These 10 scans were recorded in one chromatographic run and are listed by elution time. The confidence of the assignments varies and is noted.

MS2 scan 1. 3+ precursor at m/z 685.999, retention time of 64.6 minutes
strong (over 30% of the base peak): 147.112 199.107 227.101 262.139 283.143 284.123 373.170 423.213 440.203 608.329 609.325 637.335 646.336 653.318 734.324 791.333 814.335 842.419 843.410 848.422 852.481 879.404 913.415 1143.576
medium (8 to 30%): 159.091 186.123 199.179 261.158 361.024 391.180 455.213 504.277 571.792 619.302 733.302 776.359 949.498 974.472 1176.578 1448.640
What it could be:
1) GKWVHPEIDNPEYVEDK picked at isotope +1 - 0.90
Explained intensity: 40%
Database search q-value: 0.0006
Protein: Calreticulin (MEDL_18512, A0A8S3R7D4)
Precursor neutral mass: 2054.975 Da (M+1 peak)
Order not fixed by the main ion series: G1-K2, W3-H5, P6-N10, P11-E12, Y13-V14
Peak identities:
147.112 → y1
159.091 → immonium W
186.123 → b2
262.139 → y2
373.170 → y3-18
391.180 → y3
423.213 → internal WVH
440.203 → y7^2+
455.213 → internal PEID
608.329 → b5
653.318 → y5
733.302 → internal PEYVED
879.404 → y7
1176.578 → b10

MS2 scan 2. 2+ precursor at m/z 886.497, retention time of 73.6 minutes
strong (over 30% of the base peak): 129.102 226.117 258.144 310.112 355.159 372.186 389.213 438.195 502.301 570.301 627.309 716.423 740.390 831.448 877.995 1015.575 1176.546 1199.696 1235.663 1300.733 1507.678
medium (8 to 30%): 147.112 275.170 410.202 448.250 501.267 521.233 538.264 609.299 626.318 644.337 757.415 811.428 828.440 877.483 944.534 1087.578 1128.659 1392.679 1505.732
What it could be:
1) QTGK(cam)TAIAIDTIINQK - 0.70
2) another sequence or form - 0.30
Precursor neutral mass: 1770.979 Da
Peak identities:
129.102 → y1-18
147.112 → y1
258.144 → y2-17
275.170 → y2
372.186 → y3-17
389.213 → y3
502.301 → y4
570.301 → b11-18^2+
626.318 → b6-18
627.309 → b6-17
644.337 → b6
716.423 → y6
740.390 → b7-17
757.415 → b7
811.428 → b8-17
831.448 → y7
877.483 → precursor-18^2+
877.995 → precursor-17^2+
944.534 → y8
1015.575 → y9
1128.659 → y10
1199.696 → y11
1300.733 → y12

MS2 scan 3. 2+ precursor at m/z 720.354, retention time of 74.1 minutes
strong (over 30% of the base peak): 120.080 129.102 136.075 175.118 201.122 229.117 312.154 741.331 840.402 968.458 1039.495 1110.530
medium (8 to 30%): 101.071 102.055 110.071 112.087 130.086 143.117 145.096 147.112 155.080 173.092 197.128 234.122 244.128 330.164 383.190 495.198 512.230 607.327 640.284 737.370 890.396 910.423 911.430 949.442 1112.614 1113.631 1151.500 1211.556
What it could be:
1) DLTAAGAVTQC(pam)YR - 0.75
2) another sequence or form - 0.25
Precursor neutral mass: 1438.693 Da
Peak identities:
101.071 → immonium Q
112.087 → immonium R-17
136.075 → immonium Y
145.096 → internal TA-28
155.080 → internal TA-18
173.092 → internal TA
175.118 → y1
201.122 → a2
229.117 → b2
244.128 → internal TAA
312.154 → b3-18
330.164 → b3
383.190 → b4-18
495.198 → y3-17
512.230 → y3
640.284 → y4
741.331 → y5
840.402 → y6
911.430 → y7
968.458 → y8
1039.495 → y9
1110.530 → y10

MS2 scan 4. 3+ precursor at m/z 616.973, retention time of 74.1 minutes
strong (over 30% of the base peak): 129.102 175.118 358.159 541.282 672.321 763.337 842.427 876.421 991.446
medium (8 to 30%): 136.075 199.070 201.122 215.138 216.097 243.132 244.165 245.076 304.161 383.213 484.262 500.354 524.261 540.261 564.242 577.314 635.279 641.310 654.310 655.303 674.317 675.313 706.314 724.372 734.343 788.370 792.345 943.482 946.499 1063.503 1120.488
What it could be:
1) TNDGKFEITGIMGTAHR picked at isotope +1 - 0.99
Explained intensity: 37%
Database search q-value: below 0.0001
Protein: Uncharacterized protein (MEDL_26751, A0A8S3S0T1)
Precursor neutral mass: 1847.897 Da (M+1 peak)
Order not fixed by the main ion series: T1-N2, D3-E7, A15-H16
Peak identities:
175.118 → y1
199.070 → b2-17
216.097 → b2
383.213 → y3
484.262 → y4
541.282 → y5
654.310 → b12^2+
672.321 → y6
674.317 → b13-17^2+
792.345 → b7
842.427 → y8
943.482 → y9
1063.503 → b10

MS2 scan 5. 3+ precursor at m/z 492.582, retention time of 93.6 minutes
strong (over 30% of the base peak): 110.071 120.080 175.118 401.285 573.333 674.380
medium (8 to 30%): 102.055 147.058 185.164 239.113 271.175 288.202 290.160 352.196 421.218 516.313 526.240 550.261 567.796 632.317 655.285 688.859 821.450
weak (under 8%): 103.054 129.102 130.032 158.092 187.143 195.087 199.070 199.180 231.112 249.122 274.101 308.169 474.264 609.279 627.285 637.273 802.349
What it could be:
1) HTLC(pam)EFTGDILR - 0.90
Explained intensity: 77%
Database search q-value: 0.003
Protein: Vacuolar proton pump subunit B (MEDL_8795, A0A8S3QEM3)
Precursor neutral mass: 1474.724 Da
Order not fixed by the main ion series: H1-T2
Peak identities:
102.055 → immonium E
110.071 → immonium H
120.080 → immonium F
158.092 → y1-17
175.118 → y1
231.112 → internal FT-18
239.113 → b2
249.122 → internal FT
271.175 → y2-17
274.101 → internal TGD
288.202 → y2
352.196 → b3
401.285 → y3
516.313 → y4
526.240 → b4
573.333 → y5
627.285 → a5
637.273 → b5-18
655.285 → b5
674.380 → y6
802.349 → b6
821.450 → y7

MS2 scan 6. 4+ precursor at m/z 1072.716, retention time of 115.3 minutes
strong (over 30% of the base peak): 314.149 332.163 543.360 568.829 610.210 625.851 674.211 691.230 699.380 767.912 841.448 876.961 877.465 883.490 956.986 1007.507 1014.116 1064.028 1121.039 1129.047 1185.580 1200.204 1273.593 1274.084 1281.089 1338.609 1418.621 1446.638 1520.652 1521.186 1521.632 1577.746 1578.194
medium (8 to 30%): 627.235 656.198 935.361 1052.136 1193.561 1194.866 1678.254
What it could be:
1) GAGM(ox)DNEPFSINFGC(pam)DC(cam)ENETC(cam)AFHFNPRPNEGVVIR - 0.35
2) another sequence or form - 0.65
Precursor neutral mass: 4286.835 Da
Peak identities:
314.149 → internal PFS-18
332.163 → internal PFS
543.360 → y5
568.829 → y10^2+
625.851 → y11^2+
627.235 → b7-64
674.211 → b7-17
691.230 → b7
699.380 → y12^2+
767.912 → y13^2+
841.448 → y14^2+
876.961 → y15^2+
877.465 → y15^2+ M+1
883.490 → y8
935.361 → b9
956.986 → y16^2+
1007.507 → y17^2+
1129.047 → y19^2+
1193.561 → y20^2+
1273.593 → y21^2+
1274.084 → y21^2+ M+1
1446.638 → y24^2+

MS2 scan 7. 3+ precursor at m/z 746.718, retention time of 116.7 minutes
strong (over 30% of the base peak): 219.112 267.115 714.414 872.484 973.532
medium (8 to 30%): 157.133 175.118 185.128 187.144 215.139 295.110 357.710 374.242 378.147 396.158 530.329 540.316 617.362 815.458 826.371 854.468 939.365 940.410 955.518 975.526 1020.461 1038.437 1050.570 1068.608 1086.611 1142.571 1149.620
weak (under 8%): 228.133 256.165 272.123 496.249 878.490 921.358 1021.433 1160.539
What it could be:
1) YMTLEEGDVILTGTPSGVGGLK picked at isotope +1 - 0.99
Explained intensity: 73%
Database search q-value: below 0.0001
Protein: Oxaloacetate tautomerase FAHD1, mitochondrial (MEDL_37561, A0A8S3T1B3)
Precursor neutral mass: 2237.132 Da (M+1 peak)
Order not fixed by the main ion series: Y1-M2, L4-D8, G17-V18, G19-K22
Peak identities:
187.144 → internal TL-28
215.139 → internal TL
228.133 → internal GGL
267.115 → a2
272.123 → internal GDV
295.110 → b2
357.710 → y8^2+
374.242 → y4
378.147 → b3-18
396.158 → b3
530.329 → y6
617.362 → y7
714.414 → y8
815.458 → y9
854.468 → y10-18
872.484 → y10
921.358 → b8-18
939.365 → b8
955.518 → y11-18
973.532 → y11
1038.437 → b9
1068.608 → y12-18
1086.611 → y12

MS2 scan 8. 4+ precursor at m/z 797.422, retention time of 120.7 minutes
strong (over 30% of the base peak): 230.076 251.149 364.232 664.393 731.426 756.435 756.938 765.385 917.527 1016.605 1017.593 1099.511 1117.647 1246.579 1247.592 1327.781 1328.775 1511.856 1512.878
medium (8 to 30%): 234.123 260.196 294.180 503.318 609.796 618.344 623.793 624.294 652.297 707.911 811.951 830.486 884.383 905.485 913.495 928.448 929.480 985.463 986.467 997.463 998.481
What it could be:
1) LHLQGTDYGNFLANEPSPLTVSVIDDKLK picked at isotope +2 - 0.99
Explained intensity: 77%
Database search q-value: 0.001
Protein: ATPeV0D (MEDL_29133, A0A8S3S0H0)
Precursor neutral mass: 3185.659 Da (M+2 peak)
Order not fixed by the main ion series: L1-H2, Q4-D7, A13-E15, P18-L19, T20-V21, S22-V23, D26-K27, L28-K29
Peak identities:
251.149 → b2
260.196 → y2
364.232 → b3
503.318 → y4
618.344 → y5
623.793 → b11^2+
624.294 → b11^2+ M+1
664.393 → y12^2+
707.911 → y13^2+
731.426 → y6
756.435 → y14^2+
756.938 → y14^2+ M+1
765.385 → b7
811.951 → y15-18^2+
913.495 → y17^2+
917.527 → y8
928.448 → b8
985.463 → b9
986.467 → b9 M+1
1099.511 → b10
1117.647 → y10
1246.579 → b11
1247.592 → b11 M+1
1327.781 → y12
1328.775 → y12 M+1
1511.856 → y14

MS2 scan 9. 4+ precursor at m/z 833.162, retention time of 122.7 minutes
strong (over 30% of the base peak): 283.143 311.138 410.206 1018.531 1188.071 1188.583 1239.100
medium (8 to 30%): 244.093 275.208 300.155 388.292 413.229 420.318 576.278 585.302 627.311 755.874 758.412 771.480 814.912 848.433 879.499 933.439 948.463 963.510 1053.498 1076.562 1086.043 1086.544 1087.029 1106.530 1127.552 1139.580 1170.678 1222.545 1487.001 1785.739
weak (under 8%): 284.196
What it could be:
1) YFVINNTTGFNDDVVDREVSYTQDFIKK picked at isotope +2 - 0.80
2) another sequence or form - 0.20
Precursor neutral mass: 3328.619 Da (M+2 peak)
Peak identities:
244.093 → internal QD
275.208 → y2
283.143 → a2
311.138 → b2
388.292 → y3
410.206 → b3
814.912 → y13^2+
879.499 → y7
1086.043 → y18^2+
1086.544 → y18^2+ M+1
1188.071 → y20^2+
1188.583 → y20^2+ M+1

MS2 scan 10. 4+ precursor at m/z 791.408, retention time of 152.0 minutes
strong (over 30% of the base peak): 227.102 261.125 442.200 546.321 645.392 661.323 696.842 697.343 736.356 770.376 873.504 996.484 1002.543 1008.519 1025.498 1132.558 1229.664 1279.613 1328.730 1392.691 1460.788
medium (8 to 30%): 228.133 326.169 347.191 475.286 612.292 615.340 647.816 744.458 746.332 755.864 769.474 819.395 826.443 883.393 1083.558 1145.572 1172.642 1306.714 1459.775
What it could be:
1) IM(ox)AGELDHLPEVAFYMVGGIEEVVAKAEK picked at isotope +1 - 0.99
Explained intensity: 73%
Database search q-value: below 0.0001
Protein: ATP synthase subunit beta (MEDL_31158, A0A8S3S6H1)
Precursor neutral mass: 3161.603 Da (M+1 peak)
Order not fixed by the main ion series: I1-M2, A3-D7, P10-V12, G19-I20, A27-K29
Peak identities:
227.102 → internal PE
228.133 → internal GGI
261.125 → b2
326.169 → internal PEV
347.191 → y3
442.200 → b8^2+
475.286 → y4
546.321 → y5
615.340 → y12^2+
645.392 → y6
661.323 → b12^2+
696.842 → b13^2+
697.343 → b13^2+ M+1
744.458 → y7
746.332 → b7
770.376 → b14^2+
819.395 → b8-64
873.504 → y8
883.393 → b8
996.484 → b9
1002.543 → y9
1083.558 → y20^2+
1172.642 → y11
1229.664 → y12
1328.730 → y13
1392.691 → b13
1459.775 → y14
1460.788 → y14 M+1

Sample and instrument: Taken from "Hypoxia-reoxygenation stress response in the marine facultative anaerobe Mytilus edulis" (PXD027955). Sample organism: Mytilus edulis. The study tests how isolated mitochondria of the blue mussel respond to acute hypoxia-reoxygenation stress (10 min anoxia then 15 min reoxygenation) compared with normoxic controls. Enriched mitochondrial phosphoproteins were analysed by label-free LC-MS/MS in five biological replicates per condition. Sample conditions: material: digestive gland mitochondria; extract: phosphoprotein enrichment; treatment: hypoxia-reoxygenation (10 min anoxia, 15 min reoxygenation). Protease for the digest: trypsin. The mass spectrometer used for acquisition was Q Exactive.